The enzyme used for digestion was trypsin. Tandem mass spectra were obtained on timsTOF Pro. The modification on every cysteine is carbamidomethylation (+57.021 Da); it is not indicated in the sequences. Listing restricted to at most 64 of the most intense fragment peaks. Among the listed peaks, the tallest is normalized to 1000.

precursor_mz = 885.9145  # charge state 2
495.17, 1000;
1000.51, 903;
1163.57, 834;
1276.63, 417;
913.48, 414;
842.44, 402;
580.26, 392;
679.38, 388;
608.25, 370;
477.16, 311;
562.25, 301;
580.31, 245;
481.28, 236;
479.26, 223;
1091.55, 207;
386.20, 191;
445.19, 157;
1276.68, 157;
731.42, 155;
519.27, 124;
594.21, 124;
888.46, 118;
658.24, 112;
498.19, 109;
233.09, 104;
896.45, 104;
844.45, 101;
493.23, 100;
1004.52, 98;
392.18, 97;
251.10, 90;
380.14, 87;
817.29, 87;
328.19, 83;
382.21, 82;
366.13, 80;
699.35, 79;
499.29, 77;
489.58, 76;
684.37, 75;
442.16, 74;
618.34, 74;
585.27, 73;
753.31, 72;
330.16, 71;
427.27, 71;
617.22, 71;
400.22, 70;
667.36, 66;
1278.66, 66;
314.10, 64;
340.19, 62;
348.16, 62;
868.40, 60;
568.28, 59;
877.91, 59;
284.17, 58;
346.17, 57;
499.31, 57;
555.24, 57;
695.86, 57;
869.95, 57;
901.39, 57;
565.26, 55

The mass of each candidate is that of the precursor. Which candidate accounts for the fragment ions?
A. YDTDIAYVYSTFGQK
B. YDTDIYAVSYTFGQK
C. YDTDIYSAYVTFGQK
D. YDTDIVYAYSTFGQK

Answer: C, YDTDIYSAYVTFGQK.

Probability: 99%
Fragment assignments:
  251.10 a2
  380.14 b3
  392.18 int DIY
  445.19 int DTDI
  477.16 b4-H2O
  479.26 y4
  495.17 b4
  580.26 a5
  580.31 y5
  608.25 b5
  679.38 y6
  753.31 b6-H2O
  842.44 y7
  896.45 y8-NH3
  913.48 y8
  1000.51 y9
  1163.57 y10